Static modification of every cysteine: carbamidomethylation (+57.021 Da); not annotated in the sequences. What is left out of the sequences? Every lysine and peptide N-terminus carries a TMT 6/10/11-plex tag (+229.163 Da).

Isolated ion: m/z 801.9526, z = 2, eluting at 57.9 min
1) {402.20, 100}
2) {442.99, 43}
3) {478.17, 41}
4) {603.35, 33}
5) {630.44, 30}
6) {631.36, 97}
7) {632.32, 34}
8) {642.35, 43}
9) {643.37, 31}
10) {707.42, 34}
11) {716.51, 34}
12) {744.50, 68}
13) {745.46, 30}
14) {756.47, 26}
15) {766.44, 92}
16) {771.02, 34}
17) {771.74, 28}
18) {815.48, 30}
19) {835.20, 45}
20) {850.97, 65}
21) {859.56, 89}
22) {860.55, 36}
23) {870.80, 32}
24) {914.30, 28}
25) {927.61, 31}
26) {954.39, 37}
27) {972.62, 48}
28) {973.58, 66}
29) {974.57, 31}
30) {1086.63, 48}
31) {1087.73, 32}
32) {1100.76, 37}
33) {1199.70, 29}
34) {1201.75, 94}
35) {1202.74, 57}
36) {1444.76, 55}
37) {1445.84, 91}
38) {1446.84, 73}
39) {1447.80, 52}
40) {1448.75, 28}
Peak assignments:
* 630.44 = y6
* 859.56 = y9 +ASA
* 972.62 = y10 +L
* 1100.76 = y11 +Q
* 1201.75 = y12 +T
* 402.20 = b2 +GD
* 631.36 = b4 +TQ
* 744.50 = b5 +L
* 815.48 = b6 +A
* 973.58 = b8 +SA
* 1086.63 = b9 +L
* 1199.70 = b10 +L
* 603.35 = a4
* 716.51 = a5
* 632.32 = b4 iso1
* 745.46 = b5 iso1
* 860.55 = y9 iso1
* 974.57 = b8 iso1
* 1087.73 = b9 iso1
* 1202.74 = y12 iso1
Best hit: GDTQLASALLATGR
Confidence in the match: almost certain
Calculated monoisotopic mass: 1601.8940 Da
Mass error: -2.1 ppm
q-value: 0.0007
Species: Pelagomonas calceolata
Measured neutral mass: 1601.891 Da
Order taken from the database: G1-D2, S7-A8, A11-R14

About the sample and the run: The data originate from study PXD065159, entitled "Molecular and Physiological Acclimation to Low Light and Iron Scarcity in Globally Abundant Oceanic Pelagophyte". The material is from Pelagomonas calceolata. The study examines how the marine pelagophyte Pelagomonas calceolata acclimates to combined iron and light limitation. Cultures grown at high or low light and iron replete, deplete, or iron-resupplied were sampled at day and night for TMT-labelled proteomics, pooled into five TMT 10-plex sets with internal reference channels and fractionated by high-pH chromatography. Conditions of this sample: strain: CCMP1756; material: cells; medium: Aquil synthetic seawater; mixed conditions: iron replete, deplete and resupply at high and low light, day and night, plus pooled reference; fraction: 3. Digestion enzyme: trypsin. Fragmentation was carried out by CID, with LTQ Orbitrap Velos as the instrument. MS2 resolution: low (0.5 m/z tolerance).